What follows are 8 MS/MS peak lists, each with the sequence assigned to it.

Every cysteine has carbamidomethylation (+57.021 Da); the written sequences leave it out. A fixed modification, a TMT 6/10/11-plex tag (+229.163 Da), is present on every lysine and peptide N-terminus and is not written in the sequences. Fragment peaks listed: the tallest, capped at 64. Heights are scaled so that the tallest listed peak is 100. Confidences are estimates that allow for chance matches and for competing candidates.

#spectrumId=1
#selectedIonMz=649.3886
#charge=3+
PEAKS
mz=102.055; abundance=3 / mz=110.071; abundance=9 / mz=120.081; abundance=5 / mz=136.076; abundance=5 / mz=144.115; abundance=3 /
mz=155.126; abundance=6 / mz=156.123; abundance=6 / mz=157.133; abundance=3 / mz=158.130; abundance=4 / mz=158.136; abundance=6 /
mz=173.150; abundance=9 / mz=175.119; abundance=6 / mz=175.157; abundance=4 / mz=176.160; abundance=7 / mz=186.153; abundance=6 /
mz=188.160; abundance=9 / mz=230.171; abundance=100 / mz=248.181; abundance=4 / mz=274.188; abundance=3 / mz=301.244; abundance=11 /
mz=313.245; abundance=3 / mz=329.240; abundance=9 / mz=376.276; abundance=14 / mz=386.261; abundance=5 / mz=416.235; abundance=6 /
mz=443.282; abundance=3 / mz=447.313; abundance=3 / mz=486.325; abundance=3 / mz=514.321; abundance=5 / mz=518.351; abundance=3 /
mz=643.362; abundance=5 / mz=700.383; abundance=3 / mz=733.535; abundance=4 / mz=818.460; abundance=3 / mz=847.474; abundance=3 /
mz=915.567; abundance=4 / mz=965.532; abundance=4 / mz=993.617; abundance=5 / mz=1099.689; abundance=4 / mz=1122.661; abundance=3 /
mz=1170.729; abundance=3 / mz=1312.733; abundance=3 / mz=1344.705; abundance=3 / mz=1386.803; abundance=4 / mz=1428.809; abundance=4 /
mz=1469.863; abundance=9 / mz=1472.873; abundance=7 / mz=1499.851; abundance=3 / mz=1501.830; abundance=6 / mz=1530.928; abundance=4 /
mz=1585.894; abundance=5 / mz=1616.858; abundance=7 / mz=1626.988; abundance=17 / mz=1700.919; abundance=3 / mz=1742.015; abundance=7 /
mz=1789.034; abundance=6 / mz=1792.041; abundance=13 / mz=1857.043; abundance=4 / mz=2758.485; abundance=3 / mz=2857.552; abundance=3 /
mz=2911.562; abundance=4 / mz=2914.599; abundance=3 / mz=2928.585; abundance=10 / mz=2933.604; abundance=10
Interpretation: ADAAKALAEEAAK (0.90)
Fragment assignments: {"230.171": "intact tag", "376.276": "y1", "416.235": "b2", "1099.689": "b7", "915.567": "b5", "1428.809": "b10", "1530.928": "y11", "518.351": "y3", "447.313": "y2", "1170.729": "b8", "102.055": "imm E", "847.474": "y6", "1499.851": "b11"}

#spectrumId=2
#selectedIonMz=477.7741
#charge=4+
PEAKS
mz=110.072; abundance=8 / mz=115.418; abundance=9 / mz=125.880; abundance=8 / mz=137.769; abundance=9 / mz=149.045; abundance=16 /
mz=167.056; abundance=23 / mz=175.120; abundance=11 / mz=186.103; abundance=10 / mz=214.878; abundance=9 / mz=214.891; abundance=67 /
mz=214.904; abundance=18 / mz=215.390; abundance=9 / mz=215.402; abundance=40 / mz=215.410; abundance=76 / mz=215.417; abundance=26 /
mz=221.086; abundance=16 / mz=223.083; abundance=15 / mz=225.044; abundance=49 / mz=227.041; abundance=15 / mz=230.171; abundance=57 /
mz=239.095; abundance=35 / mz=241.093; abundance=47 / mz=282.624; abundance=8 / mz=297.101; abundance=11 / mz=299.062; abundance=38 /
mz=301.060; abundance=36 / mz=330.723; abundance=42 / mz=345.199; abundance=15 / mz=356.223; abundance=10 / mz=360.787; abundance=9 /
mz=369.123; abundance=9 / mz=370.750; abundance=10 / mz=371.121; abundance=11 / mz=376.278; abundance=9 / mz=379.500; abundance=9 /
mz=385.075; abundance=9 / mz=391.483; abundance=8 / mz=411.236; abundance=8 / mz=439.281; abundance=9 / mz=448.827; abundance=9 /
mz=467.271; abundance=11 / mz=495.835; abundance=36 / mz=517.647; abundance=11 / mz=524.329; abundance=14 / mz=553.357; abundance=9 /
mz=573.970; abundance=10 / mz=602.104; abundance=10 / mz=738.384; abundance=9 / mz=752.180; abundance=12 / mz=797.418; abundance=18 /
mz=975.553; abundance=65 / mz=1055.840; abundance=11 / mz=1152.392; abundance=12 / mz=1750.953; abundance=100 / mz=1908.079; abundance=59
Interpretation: DKASDASDKQR (0.90)
Fragment assignments: {"975.553": "b5", "1908.079": "precursor", "230.171": "intact tag", "330.723": "y3^2+", "345.199": "b1", "175.120": "y1", "467.271": "y6^2+"}

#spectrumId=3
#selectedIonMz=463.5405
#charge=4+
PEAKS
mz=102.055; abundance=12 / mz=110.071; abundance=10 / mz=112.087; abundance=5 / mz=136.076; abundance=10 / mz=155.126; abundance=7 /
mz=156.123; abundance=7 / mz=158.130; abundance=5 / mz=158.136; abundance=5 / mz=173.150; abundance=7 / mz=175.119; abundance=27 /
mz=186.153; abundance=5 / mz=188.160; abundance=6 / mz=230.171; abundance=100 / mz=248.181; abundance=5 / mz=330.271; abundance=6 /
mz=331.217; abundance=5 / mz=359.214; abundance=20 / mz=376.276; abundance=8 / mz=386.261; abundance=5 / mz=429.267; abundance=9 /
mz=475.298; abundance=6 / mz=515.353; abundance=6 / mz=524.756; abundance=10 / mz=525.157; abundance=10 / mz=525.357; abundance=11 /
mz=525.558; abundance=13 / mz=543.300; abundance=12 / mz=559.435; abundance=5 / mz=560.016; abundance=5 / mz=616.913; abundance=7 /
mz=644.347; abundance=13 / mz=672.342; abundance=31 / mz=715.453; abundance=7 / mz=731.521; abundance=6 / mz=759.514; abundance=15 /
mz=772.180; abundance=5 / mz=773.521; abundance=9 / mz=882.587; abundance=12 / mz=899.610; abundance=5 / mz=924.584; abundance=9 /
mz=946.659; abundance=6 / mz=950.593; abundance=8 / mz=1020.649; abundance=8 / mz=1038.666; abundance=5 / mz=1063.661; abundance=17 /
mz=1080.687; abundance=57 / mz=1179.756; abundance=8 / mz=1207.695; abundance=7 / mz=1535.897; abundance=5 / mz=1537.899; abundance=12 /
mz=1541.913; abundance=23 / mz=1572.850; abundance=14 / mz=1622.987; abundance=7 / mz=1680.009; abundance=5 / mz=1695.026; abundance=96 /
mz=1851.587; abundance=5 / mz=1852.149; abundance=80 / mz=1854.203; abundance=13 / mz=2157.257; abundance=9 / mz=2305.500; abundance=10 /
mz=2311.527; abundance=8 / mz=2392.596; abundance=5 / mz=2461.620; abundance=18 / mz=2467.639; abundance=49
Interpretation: QAYKEQIKR (0.90)
Fragment assignments: {"230.171": "intact tag", "175.119": "y1", "102.055": "imm E", "136.076": "imm Y", "773.521": "y4", "429.267": "b2", "475.298": "b4^2+", "515.353": "y2-17", "112.087": "imm R-17"}

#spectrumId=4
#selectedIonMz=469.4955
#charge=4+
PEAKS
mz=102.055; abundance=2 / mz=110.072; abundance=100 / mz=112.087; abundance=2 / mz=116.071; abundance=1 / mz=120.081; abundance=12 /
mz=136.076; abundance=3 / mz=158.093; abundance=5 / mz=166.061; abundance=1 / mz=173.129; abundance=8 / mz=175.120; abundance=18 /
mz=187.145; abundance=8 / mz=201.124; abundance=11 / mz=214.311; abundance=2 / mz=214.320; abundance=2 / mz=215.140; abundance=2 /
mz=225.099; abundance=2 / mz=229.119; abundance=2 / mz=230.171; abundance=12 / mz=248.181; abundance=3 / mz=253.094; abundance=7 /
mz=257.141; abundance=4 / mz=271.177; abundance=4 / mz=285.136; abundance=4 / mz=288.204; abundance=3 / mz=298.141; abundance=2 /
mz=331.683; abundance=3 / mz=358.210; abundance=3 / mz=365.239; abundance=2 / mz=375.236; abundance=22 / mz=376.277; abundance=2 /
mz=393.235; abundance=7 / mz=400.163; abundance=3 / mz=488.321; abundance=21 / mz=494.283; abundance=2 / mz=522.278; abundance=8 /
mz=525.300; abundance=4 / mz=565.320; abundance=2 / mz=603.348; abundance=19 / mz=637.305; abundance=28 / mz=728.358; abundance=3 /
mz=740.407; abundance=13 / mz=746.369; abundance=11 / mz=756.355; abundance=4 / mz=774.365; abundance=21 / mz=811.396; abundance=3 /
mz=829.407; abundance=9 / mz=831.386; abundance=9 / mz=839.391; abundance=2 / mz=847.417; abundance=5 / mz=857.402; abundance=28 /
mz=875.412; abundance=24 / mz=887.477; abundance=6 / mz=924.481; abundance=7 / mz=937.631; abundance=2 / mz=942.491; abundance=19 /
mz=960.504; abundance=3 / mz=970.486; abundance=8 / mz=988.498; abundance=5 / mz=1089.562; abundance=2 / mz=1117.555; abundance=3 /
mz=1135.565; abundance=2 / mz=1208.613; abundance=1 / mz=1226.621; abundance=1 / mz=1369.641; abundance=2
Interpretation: YEDHTIFHDISLR (0.99)
Fragment assignments: {"110.072": "imm H", "857.402": "b5-18", "637.305": "b3", "875.412": "b5", "375.236": "y3", "774.365": "b4", "488.321": "y4", "603.348": "y5", "175.120": "y1", "740.407": "y6", "120.081": "imm F", "230.171": "intact tag", "746.369": "a4", "201.124": "int(IS)", "522.278": "b2", "187.145": "int(TI-28)", "173.129": "int(IS-28)", "970.486": "b6-18", "253.094": "int(DH)", "393.235": "b1", "887.477": "y7", "847.417": "a5", "988.498": "b6", "158.093": "y1-17", "285.136": "int(FH)", "756.355": "b4-18", "271.177": "y2-17", "257.141": "int(FH-28)", "358.210": "y3-17", "136.076": "imm Y", "1117.555": "b7-18", "288.204": "y2", "400.163": "int(FHD)", "960.504": "a6", "1369.641": "b9-18", "494.283": "a2", "365.239": "a1", "215.140": "int(TI)", "102.055": "imm E", "229.119": "int(DI)", "1135.565": "b7", "112.087": "imm R-17", "225.099": "int(DH-28)"}

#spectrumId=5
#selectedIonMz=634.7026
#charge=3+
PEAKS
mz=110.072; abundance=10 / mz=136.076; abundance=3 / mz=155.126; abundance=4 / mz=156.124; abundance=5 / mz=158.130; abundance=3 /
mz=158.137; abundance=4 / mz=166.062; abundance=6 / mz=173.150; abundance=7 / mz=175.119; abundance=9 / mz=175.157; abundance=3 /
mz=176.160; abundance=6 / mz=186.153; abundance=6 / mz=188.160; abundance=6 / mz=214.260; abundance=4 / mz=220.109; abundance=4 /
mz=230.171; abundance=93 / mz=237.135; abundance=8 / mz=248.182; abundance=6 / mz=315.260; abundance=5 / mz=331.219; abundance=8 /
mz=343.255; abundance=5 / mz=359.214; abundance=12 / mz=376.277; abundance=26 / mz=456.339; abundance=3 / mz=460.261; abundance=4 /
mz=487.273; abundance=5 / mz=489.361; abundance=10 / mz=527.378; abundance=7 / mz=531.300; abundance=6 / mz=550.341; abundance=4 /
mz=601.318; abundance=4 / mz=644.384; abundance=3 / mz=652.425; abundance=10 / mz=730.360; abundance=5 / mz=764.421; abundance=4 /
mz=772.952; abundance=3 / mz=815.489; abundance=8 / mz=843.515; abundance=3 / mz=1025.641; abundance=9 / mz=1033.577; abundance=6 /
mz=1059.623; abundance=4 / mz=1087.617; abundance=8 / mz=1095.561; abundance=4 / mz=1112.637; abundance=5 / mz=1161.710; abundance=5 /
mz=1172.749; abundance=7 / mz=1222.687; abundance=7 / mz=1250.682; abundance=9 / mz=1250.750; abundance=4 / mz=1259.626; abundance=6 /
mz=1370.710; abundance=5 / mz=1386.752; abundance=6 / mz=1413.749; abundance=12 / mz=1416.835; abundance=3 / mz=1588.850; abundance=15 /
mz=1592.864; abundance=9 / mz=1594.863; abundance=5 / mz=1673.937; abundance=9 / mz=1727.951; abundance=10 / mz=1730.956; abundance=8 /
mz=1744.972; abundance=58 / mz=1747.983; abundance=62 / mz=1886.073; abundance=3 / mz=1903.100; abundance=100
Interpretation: EQNEKYYLK (0.99)
Fragment assignments: {"230.171": "intact tag", "376.277": "y1", "1413.749": "b7", "359.214": "b1", "489.361": "y2", "652.425": "y3", "1250.682": "b6", "815.489": "y4", "331.219": "a1", "1087.617": "b5", "1222.687": "a6", "1172.749": "y5", "730.360": "b4", "487.273": "b2", "601.318": "b3", "1059.623": "a5", "136.076": "imm Y"}

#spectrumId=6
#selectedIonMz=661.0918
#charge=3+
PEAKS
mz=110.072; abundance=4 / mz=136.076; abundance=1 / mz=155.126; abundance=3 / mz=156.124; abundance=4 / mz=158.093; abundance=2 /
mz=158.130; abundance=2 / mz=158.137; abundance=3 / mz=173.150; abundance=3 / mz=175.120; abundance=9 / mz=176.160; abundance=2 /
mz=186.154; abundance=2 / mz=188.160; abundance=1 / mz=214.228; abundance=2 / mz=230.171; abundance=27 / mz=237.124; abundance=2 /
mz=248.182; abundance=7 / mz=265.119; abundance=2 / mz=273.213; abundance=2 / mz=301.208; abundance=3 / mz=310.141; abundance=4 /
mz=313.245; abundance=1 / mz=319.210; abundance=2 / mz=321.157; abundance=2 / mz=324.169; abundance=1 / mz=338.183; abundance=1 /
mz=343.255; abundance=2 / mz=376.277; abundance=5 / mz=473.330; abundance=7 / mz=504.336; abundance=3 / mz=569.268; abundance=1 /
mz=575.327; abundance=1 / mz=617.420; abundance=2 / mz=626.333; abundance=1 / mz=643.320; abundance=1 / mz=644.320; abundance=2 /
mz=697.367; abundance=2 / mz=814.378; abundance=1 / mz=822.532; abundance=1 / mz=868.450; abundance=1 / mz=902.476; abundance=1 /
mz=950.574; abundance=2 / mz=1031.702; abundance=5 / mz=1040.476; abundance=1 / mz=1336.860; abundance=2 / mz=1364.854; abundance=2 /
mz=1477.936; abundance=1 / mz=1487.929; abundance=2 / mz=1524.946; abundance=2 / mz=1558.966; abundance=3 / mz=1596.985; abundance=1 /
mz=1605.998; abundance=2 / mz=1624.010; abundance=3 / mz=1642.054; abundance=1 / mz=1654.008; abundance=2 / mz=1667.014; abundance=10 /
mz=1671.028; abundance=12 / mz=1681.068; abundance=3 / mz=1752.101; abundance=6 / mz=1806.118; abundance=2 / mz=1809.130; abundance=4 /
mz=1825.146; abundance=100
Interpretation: AYKEGKLQK (0.90)
Fragment assignments: {"230.171": "intact tag", "376.277": "y1", "1031.702": "y5", "1681.068": "y8", "301.208": "b1", "504.336": "y2", "1605.998": "b8", "1364.854": "b6", "617.420": "y3", "950.574": "b4", "273.213": "a1", "1336.860": "a6", "136.076": "imm Y", "1477.936": "b7"}

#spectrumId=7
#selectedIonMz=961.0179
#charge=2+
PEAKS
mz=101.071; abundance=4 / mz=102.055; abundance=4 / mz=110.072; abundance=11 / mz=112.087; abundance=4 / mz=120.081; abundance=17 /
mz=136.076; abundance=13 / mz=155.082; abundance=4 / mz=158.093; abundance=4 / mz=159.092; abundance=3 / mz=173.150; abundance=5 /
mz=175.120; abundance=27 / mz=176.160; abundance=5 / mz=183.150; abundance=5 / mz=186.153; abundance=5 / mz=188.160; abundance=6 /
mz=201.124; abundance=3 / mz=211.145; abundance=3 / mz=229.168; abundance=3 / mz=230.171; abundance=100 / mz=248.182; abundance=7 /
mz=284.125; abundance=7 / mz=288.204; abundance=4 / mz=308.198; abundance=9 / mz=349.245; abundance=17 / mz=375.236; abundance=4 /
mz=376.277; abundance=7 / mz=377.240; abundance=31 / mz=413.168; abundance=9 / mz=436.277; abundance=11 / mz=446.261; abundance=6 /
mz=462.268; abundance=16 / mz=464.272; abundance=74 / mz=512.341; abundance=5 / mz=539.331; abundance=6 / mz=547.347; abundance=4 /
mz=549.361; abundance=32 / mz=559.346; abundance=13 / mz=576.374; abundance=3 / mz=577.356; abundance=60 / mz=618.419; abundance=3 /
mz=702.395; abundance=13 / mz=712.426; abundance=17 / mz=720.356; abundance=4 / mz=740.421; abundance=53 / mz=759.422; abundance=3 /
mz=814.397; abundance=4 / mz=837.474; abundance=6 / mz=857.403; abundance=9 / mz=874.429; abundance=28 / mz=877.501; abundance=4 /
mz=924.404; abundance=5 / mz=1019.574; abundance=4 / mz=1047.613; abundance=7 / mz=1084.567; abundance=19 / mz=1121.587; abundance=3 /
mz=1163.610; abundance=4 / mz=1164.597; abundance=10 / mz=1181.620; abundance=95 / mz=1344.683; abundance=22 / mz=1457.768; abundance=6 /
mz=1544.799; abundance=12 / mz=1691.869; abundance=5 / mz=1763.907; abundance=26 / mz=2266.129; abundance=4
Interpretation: FSIYPPIPGEESSLR (0.99)
Fragment assignments: {"230.171": "intact tag", "1181.620": "y11", "464.272": "b2", "577.356": "b3", "740.421": "b4", "549.361": "a3", "377.240": "b1", "874.429": "y8", "175.120": "y1", "1344.683": "y12", "1084.567": "y10", "349.245": "a1", "120.081": "imm F", "712.426": "a4", "462.268": "y4", "559.346": "b3-18", "136.076": "imm Y", "1544.799": "y14", "436.277": "a2", "1164.597": "y11-17", "857.403": "y8-17", "308.198": "int(PPI)", "413.168": "int(PGEE)", "284.125": "int(PGE)", "1047.613": "b7", "446.261": "b2-18", "837.474": "b5", "1457.768": "y13", "183.150": "int(PI-28)", "155.082": "int(PG)", "158.093": "y1-17", "288.204": "y2", "102.055": "imm E", "1163.610": "y11-18", "375.236": "y3", "112.087": "imm R-17", "720.356": "y6", "201.124": "int(SI)", "211.145": "int(PI)"}

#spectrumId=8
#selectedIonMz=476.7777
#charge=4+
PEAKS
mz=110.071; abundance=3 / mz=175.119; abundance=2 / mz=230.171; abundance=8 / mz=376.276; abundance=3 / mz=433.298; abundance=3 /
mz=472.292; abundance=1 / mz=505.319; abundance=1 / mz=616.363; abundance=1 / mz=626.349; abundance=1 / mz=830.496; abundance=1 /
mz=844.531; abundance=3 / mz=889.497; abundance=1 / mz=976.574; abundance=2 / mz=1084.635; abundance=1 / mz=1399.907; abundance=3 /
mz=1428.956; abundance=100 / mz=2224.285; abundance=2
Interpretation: QKEMHSSLEK (0.90)
Fragment assignments: {"230.171": "intact tag", "376.276": "y1", "844.531": "b3", "110.071": "imm H", "505.319": "y2"}

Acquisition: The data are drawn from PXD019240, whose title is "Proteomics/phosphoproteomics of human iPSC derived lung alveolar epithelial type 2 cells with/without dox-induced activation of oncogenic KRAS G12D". Sample species: Homo sapiens. Protein digestion was performed with trypsin. The peptides were measured on Q Exactive HF-X. Fragments with a clear isotope pattern were recalculated as singly charged ions.